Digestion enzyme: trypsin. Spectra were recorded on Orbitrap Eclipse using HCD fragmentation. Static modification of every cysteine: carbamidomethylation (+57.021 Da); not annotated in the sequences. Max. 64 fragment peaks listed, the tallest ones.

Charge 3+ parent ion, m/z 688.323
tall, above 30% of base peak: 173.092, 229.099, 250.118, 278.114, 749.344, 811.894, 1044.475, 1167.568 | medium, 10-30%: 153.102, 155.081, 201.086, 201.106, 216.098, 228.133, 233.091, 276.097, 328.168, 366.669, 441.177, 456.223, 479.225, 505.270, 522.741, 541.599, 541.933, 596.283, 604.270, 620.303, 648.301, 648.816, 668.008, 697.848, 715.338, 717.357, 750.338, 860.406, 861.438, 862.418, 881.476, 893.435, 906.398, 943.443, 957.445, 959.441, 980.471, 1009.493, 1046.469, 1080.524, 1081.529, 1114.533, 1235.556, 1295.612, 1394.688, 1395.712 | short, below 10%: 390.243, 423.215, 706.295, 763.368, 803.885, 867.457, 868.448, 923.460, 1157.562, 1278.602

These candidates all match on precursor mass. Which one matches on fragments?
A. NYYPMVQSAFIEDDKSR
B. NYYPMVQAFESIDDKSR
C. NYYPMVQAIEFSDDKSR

A (NYYPMVQSAFIEDDKSR). The number of matched b and y ions is 16 for A, 12 for B and 13 for C.

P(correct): 0.99
Peak assignments:
201.106 → PM-CO internal
216.098 → QS internal
228.133 → VQ internal
229.099 → PM internal
250.118 → a2
278.114 → b2
328.168 → PMV internal
366.669 → y6-NH3^2
390.243 → y3
441.177 → b3
456.223 → PMVQ internal
505.270 → y4
541.599 → y14^3
541.933 → y14^3+i
620.303 → y5
697.848 → y12^2
749.344 → y6
750.338 → b6-H2O
763.368 → y13^2
811.894 → y14^2
862.418 → y7
893.435 → y15^2
1009.493 → y8
1080.524 → y9
1081.529 → y9+i
1167.568 → y10
1278.602 → y11-NH3
1295.612 → y11
1394.688 → y12
Apparently also in the isolation window: RAEDGSVIDYELIDQDAR/3 at m/z 688.99, with y5 604.270, b7 715.338, b9 943.443, b11 1235.556